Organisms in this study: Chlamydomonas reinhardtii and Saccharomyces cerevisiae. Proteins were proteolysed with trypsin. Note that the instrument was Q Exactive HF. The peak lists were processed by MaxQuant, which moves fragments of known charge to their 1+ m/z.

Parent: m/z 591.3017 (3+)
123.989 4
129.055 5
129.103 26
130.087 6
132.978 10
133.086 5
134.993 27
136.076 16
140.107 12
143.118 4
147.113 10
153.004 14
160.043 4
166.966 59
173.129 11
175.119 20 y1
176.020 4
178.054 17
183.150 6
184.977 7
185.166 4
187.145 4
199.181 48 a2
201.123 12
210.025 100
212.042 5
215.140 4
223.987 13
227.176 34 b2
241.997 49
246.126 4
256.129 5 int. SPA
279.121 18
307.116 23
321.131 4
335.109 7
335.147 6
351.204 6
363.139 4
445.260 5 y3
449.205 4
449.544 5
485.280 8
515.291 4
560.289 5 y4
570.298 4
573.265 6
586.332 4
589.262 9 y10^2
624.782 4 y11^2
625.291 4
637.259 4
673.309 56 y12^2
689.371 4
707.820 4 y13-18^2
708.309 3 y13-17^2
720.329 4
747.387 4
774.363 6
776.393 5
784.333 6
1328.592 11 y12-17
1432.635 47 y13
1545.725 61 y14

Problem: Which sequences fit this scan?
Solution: LLLSPASSNVDDDRNR
Match probability: 0.99
Next best: n/a